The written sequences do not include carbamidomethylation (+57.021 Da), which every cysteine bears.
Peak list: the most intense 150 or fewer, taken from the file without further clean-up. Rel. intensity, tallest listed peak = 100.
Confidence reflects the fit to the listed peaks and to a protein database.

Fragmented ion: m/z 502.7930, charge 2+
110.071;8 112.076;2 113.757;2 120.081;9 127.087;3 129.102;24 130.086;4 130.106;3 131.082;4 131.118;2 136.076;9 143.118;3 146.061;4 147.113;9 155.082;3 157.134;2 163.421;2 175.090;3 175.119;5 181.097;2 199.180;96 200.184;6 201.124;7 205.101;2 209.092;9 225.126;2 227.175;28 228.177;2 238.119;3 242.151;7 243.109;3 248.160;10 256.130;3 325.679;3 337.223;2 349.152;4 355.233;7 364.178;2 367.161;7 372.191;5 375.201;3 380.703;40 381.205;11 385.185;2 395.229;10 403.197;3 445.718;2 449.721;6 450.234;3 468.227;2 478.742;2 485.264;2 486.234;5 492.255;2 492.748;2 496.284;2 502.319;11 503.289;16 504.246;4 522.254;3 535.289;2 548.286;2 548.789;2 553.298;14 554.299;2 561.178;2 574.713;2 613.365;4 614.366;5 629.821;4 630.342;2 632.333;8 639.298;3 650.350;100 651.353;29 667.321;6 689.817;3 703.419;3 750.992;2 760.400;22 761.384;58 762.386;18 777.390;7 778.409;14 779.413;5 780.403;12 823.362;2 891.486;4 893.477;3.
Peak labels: 147.113 (y1 +K); 248.160 (y2 +T); 395.229 (y3 +F); 553.298 (y5 +GT); 650.350 (y6 +P); 325.679 (y6^2+); 778.409 (y7 +Q); 891.486 (y8 +I); 227.175 (b2 +LI); 355.233 (b3 +Q); 129.102 (y1-18); 130.086 (y1-17); 535.289 (y5-18); 760.400 (y7-18); 761.384 (y7-17); 380.703 (y7-18^2+); 337.223 (b3-18); 199.180 (a2); 127.087 (internal-PG-28); 155.082 (internal-PG); 238.119 (internal-PGT-18); 242.151 (internal-IQ); 256.130 (internal-PGT); 403.197 (internal-PGTF); 504.246 (internal-PGTFT); 120.081 (Imm-F); 130.106 (y1-18 isotope); 200.184 (a2 isotope); 228.177 (b2 isotope); 381.205 (y7-18^2+ isotope); 554.299 (y5 isotope); 651.353 (y6 isotope); 762.386 (y7-17 isotope); 779.413 (y7 isotope)
Peptide call: LIQPGTFTK
Conf.: confident, 99%
Mods: none; Chemical formula: C47H77N11O13; Calculated monoisotopic mass: 1003.5702 Da; Precursor mass error: +1.2 ppm; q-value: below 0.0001

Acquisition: The sample comes from Homo sapiens. Sample conditions: material: cell lysate affinity pull-down. Proteolytic enzyme: trypsin. MS instrument: Q Exactive Plus | fragmentation: HCD.